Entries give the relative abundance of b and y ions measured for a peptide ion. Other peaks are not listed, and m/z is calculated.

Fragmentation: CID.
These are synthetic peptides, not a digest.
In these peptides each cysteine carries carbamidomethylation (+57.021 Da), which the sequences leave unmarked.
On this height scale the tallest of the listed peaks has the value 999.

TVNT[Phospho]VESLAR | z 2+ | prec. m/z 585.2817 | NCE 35
Mz=175.119 i=50 annotation=y1+, Mz=201.123 i=60 annotation=b2+, Mz=246.156 i=100 annotation=y2+, Mz=315.166 i=40 annotation=b3+, Mz=359.240 i=90 annotation=y3+, Mz=428.202 i=20 annotation=y7++, Mz=446.272 i=210 annotation=y4+, Mz=485.224 i=260 annotation=y8++, Mz=496.180 i=50 annotation=b4+, Mz=534.758 i=50 annotation=y9++
Mz=575.315 i=999 annotation=y5+, Mz=595.249 i=10 annotation=b5+, Mz=674.383 i=60 annotation=y6+, Mz=724.291 i=70 annotation=b6+, Mz=811.323 i=20 annotation=b7+, Mz=855.397 i=30 annotation=y7+, Mz=924.407 i=20 annotation=b8+, Mz=969.440 i=250 annotation=y8+, Mz=995.445 i=20 annotation=b9+

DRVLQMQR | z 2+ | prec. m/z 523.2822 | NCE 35
Mz=175.119 i=30 annotation=y1+, Mz=272.135 i=20 annotation=b2+, Mz=303.178 i=10 annotation=y2+, Mz=434.218 i=30 annotation=y3+, Mz=465.769 i=999 annotation=y7++, Mz=484.288 i=40 annotation=b4+, Mz=562.277 i=40 annotation=y4+, Mz=612.346 i=50 annotation=b5+, Mz=675.361 i=80 annotation=y5+, Mz=743.387 i=30 annotation=b6+
Mz=774.429 i=90 annotation=y6+, Mz=871.445 i=60 annotation=b7+

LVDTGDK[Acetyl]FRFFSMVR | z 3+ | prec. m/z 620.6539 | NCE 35
Mz=213.160 i=40 annotation=b2+, Mz=328.187 i=10 annotation=b3+, Mz=429.234 i=10 annotation=b4+, Mz=537.783 i=20 annotation=b9++, Mz=545.287 i=20 annotation=y8++, Mz=611.317 i=30 annotation=b10++, Mz=630.340 i=20 annotation=y9++, Mz=687.853 i=30 annotation=y10++, Mz=716.364 i=60 annotation=y11++, Mz=766.888 i=100 annotation=y12++
Mz=786.397 i=10 annotation=y6+, Mz=824.401 i=999 annotation=y13++, Mz=873.935 i=50 annotation=y14++

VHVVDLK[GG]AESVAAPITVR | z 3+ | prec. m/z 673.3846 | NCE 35
Mz=237.135 i=130 annotation=b2+, Mz=293.190 i=30 annotation=y5++, Mz=336.203 i=140 annotation=b3+, Mz=364.227 i=10 annotation=y7++, Mz=375.235 i=30 annotation=y3+, Mz=413.761 i=20 annotation=y8++, Mz=435.271 i=80 annotation=b4+, Mz=453.264 i=20 annotation=b7++, Mz=457.277 i=10 annotation=y9++, Mz=488.319 i=40 annotation=y4+
Mz=521.798 i=10 annotation=y10++, Mz=550.298 i=80 annotation=b5+, Mz=553.304 i=160 annotation=b9++, Mz=557.317 i=20 annotation=y11++, Mz=585.372 i=999 annotation=y5+, Mz=596.820 i=120 annotation=b10++, Mz=646.354 i=420 annotation=b11++, Mz=656.409 i=460 annotation=y6+, Mz=663.382 i=190 annotation=b6+, Mz=681.872 i=70 annotation=b12++
Mz=717.391 i=420 annotation=b13++, Mz=727.446 i=859 annotation=y7+, Mz=734.928 i=60 annotation=y13++, Mz=765.917 i=20 annotation=b14++, Mz=792.441 i=50 annotation=y14++, Mz=822.459 i=20 annotation=b15++, Mz=826.515 i=180 annotation=y8+, Mz=841.975 i=160 annotation=y15++, Mz=872.983 i=10 annotation=b16++, Mz=891.510 i=180 annotation=y16++
Mz=905.520 i=60 annotation=b7+, Mz=913.547 i=190 annotation=y9+, Mz=922.517 i=10 annotation=b17++, Mz=976.557 i=40 annotation=b8+, Mz=1042.589 i=50 annotation=y10+, Mz=1105.600 i=20 annotation=b9+, Mz=1113.626 i=40 annotation=y11+, Mz=1192.632 i=10 annotation=b10+

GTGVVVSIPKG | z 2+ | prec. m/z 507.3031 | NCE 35
Mz=159.076 i=20 annotation=b2+, Mz=204.134 i=50 annotation=y2+, Mz=216.098 i=20 annotation=b3+, Mz=301.187 i=849 annotation=y3+, Mz=315.166 i=300 annotation=b4+, Mz=350.224 i=20 annotation=y7++, Mz=399.758 i=20 annotation=y8++, Mz=414.271 i=599 annotation=y4+, Mz=428.269 i=100 annotation=y9++, Mz=469.787 i=80 annotation=b10++
Mz=478.792 i=150 annotation=y10++, Mz=501.303 i=150 annotation=y5+, Mz=513.303 i=80 annotation=b6+, Mz=600.335 i=749 annotation=b7+, Mz=699.440 i=999 annotation=y7+, Mz=713.419 i=420 annotation=b8+, Mz=798.508 i=40 annotation=y8+, Mz=810.472 i=40 annotation=b9+, Mz=855.530 i=220 annotation=y9+

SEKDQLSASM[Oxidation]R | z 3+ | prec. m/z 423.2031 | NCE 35
Mz=175.119 i=10 annotation=y1+, Mz=205.097 i=20 annotation=y3++, Mz=217.082 i=140 annotation=b2+, Mz=240.615 i=80 annotation=y4++, Mz=284.131 i=410 annotation=y5++, Mz=294.635 i=50 annotation=b5++, Mz=322.154 i=60 annotation=y2+, Mz=340.673 i=80 annotation=y6++, Mz=345.177 i=50 annotation=b3+, Mz=351.177 i=549 annotation=b6++
Mz=394.693 i=589 annotation=b7++, Mz=404.703 i=20 annotation=y7++, Mz=409.186 i=569 annotation=y3+, Mz=430.211 i=30 annotation=b8++, Mz=460.204 i=40 annotation=b4+, Mz=462.216 i=30 annotation=y8++, Mz=473.727 i=20 annotation=b9++, Mz=480.223 i=719 annotation=y4+, Mz=526.264 i=320 annotation=y9++, Mz=547.245 i=10 annotation=b10++
Mz=567.255 i=999 annotation=y5+, Mz=588.262 i=290 annotation=b5+, Mz=590.785 i=30 annotation=y10++, Mz=680.340 i=20 annotation=y6+, Mz=701.346 i=270 annotation=b6+, Mz=788.378 i=30 annotation=b7+

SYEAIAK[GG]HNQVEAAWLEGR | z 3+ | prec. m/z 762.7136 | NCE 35
Mz=232.140 i=80 annotation=y2+, Mz=237.637 i=10 annotation=y4++, Mz=251.103 i=100 annotation=b2+, Mz=361.183 i=100 annotation=y3+, Mz=366.195 i=10 annotation=y6++, Mz=380.145 i=120 annotation=b3+, Mz=401.714 i=30 annotation=y7++, Mz=439.224 i=40 annotation=b7++, Mz=451.182 i=240 annotation=b4+, Mz=466.235 i=80 annotation=y8++
Mz=474.267 i=290 annotation=y4+, Mz=507.754 i=10 annotation=b8++, Mz=515.769 i=40 annotation=y9++, Mz=564.266 i=230 annotation=b5+, Mz=564.775 i=160 annotation=b9++, Mz=579.799 i=90 annotation=y10++, Mz=628.805 i=340 annotation=b10++, Mz=635.304 i=210 annotation=b6+, Mz=636.820 i=90 annotation=y11++, Mz=660.346 i=949 annotation=y5+
Mz=678.339 i=779 annotation=b11++, Mz=705.350 i=669 annotation=y12++, Mz=731.383 i=689 annotation=y6+, Mz=742.860 i=460 annotation=b12++, Mz=778.379 i=150 annotation=b13++, Mz=802.421 i=480 annotation=y7+, Mz=813.897 i=330 annotation=b14++, Mz=826.419 i=260 annotation=y13++, Mz=861.937 i=470 annotation=y14++, Mz=877.441 i=170 annotation=b7+
Mz=906.937 i=330 annotation=b15++, Mz=918.479 i=320 annotation=y15++, Mz=931.463 i=999 annotation=y8+, Mz=953.998 i=579 annotation=y16++, Mz=963.479 i=290 annotation=b16++, Mz=1014.500 i=80 annotation=b8+, Mz=1018.519 i=190 annotation=y17++, Mz=1028.000 i=210 annotation=b17++, Mz=1030.532 i=450 annotation=y9+, Mz=1056.511 i=70 annotation=b18++
Mz=1128.543 i=30 annotation=b9+, Mz=1158.590 i=80 annotation=y10+, Mz=1256.602 i=30 annotation=b10+, Mz=1272.633 i=10 annotation=y11+, Mz=1409.692 i=20 annotation=y12+

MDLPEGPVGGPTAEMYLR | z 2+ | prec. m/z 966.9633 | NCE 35
Mz=451.266 i=20 annotation=y3+, Mz=582.307 i=40 annotation=y4+, Mz=586.254 i=30 annotation=b5+, Mz=643.276 i=30 annotation=b6+, Mz=674.340 i=30 annotation=y13++, Mz=711.349 i=50 annotation=y5+, Mz=782.387 i=20 annotation=y6+, Mz=787.388 i=999 annotation=y15++, Mz=839.397 i=80 annotation=b8+, Mz=843.930 i=220 annotation=y16++
Mz=896.418 i=40 annotation=b9+, Mz=953.440 i=20 annotation=b10+, Mz=980.487 i=70 annotation=y8+, Mz=1037.508 i=80 annotation=y9+, Mz=1094.530 i=210 annotation=y10+, Mz=1222.577 i=20 annotation=b13+, Mz=1290.651 i=120 annotation=y12+, Mz=1347.673 i=120 annotation=y13+, Mz=1351.620 i=20 annotation=b14+, Mz=1476.715 i=10 annotation=y14+
Mz=1482.660 i=20 annotation=b15+, Mz=1573.768 i=30 annotation=y15+, Mz=1758.808 i=20 annotation=b17+

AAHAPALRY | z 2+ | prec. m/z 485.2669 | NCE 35
Mz=182.081 i=30 annotation=y1+, Mz=280.140 i=330 annotation=b3+, Mz=338.182 i=20 annotation=y2+, Mz=351.178 i=390 annotation=b4+, Mz=394.730 i=80 annotation=b8++, Mz=414.230 i=949 annotation=y7++, Mz=448.230 i=10 annotation=b5+, Mz=449.748 i=60 annotation=y8++, Mz=522.303 i=10 annotation=y4+, Mz=619.356 i=999 annotation=y5+
Mz=690.393 i=350 annotation=y6+, Mz=788.453 i=20 annotation=b8+, Mz=827.452 i=20 annotation=y7+

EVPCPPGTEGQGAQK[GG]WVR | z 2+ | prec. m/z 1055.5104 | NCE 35
Mz=460.267 i=20 annotation=y3+, Mz=486.202 i=10 annotation=b4+, Mz=702.405 i=10 annotation=y4+, Mz=812.913 i=829 annotation=y14++, Mz=830.463 i=20 annotation=y5+, Mz=892.928 i=10 annotation=y15++, Mz=941.455 i=999 annotation=y16++, Mz=958.522 i=30 annotation=y7+, Mz=990.989 i=10 annotation=y17++, Mz=1143.602 i=50 annotation=y9+
Mz=1272.644 i=20 annotation=y10+, Mz=1527.766 i=20 annotation=y13+, Mz=1624.819 i=70 annotation=y14+